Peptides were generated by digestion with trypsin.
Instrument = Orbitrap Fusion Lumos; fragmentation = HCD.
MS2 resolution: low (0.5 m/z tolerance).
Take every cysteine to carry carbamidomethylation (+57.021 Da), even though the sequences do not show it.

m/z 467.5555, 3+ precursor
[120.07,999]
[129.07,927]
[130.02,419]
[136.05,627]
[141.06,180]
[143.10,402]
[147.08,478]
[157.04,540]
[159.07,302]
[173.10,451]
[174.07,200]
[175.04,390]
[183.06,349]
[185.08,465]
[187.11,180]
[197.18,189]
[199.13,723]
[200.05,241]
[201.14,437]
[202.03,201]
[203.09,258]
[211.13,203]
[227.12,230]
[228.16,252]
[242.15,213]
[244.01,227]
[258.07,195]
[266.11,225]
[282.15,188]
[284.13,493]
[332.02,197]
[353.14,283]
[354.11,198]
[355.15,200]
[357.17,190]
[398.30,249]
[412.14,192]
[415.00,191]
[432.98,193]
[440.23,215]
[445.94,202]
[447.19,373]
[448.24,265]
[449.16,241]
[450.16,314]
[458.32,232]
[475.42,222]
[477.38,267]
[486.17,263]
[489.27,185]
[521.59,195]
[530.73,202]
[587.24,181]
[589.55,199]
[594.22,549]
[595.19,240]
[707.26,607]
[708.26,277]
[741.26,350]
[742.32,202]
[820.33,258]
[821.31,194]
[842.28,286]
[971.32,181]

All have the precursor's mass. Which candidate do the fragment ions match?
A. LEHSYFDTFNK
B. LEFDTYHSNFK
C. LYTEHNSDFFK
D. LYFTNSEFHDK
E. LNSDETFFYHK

E, sequence LNSDETFFYHK. The matched b and y ions number 2 for A, 3 for B, 1 for C, 3 for D and 10 for E.

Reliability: 0.99
Annotated peaks: 120.07 (immonium F) | 129.07 (y1-H2O) | 136.05 (immonium Y) | 147.08 (y1) | 228.16 (b2) | 266.11 (y2-H2O) | 284.13 (y2) | 412.14 (b4-H2O) | 447.19 (y3) | 486.17 (y7 2+) | 587.24 (y9 2+) | 594.22 (y4) | 595.19 (y4 M+1) | 741.26 (y5) | 742.32 (y5 M+1) | 842.28 (y6) | 971.32 (y7)